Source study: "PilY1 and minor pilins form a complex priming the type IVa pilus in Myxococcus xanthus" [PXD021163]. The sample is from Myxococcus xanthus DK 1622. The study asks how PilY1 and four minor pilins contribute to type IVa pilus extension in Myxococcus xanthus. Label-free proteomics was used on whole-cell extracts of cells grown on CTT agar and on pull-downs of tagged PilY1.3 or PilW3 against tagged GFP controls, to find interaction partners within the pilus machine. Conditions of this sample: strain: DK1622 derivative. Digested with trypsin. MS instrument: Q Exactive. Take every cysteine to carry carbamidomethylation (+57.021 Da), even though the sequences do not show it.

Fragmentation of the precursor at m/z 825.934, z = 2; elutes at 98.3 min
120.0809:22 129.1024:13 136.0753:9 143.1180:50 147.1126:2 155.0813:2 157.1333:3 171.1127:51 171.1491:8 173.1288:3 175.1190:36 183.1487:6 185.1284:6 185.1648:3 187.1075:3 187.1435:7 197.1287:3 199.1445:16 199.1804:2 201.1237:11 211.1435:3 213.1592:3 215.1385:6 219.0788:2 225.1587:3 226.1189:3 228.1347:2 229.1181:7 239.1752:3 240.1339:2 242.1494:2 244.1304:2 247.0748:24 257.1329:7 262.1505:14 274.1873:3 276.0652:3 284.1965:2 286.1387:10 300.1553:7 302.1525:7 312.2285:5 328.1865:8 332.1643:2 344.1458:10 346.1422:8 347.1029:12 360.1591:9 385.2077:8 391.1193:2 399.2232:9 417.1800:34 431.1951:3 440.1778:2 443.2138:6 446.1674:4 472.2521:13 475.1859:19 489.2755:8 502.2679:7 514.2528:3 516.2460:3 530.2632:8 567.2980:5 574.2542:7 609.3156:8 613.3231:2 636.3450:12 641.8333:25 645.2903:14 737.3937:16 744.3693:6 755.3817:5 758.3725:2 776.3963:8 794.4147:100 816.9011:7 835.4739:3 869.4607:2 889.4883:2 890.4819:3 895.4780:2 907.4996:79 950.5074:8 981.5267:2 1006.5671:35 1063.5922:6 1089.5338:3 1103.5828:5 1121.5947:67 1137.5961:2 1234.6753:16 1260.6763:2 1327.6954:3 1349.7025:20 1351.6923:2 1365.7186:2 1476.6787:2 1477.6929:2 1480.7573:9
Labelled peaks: 120.0809 [imm(F)], 143.1180 [a2], 171.1127 [b2], 173.1288 [int. IS-CO], 175.1190 [y1], 185.1648 [int. VL-CO], 201.1237 [int. IS], 213.1592 [int. VL], 219.0788 [int. MD-CO], 228.1347 [int. NI], 229.1181 [int. DI], 247.0748 [int. MD], 262.1505 [y2], 302.1525 [b3], 328.1865 [int. IDV], 344.1458 [int. DID], 346.1422 [int. VMD], 360.1591 [int. MDI], 385.2077 [int. DVLG], 417.1800 [b4], 443.2138 [int. DIDV], 472.2521 [y4-NH3], 475.1859 [int. MDID], 489.2755 [y4], 502.2679 [a5], 530.2632 [b5], 636.3450 [y5], 645.2903 [b6], 737.3937 [y6], 794.4147 [y7], 889.4883 [y8-H2O], 907.4996 [y8], 1006.5671 [y9], 1103.5828 [y10-H2O], 1121.5947 [y10], 1234.6753 [y11], 1349.7025 [y12], 1480.7573 [y13]
Match: AVMDIDVLGTFNISR
Probability correct: 99%
Next best: n/a
Modified residues: none
Theoretical neutral mass: 1649.8447 Da
Share of listed intensity explained: 71%
Protein match: Oxidoreductase, short chain dehydrogenase/reductase family (MXAN_5838, Q1D048)
Precursor neutral mass: 1649.853 Da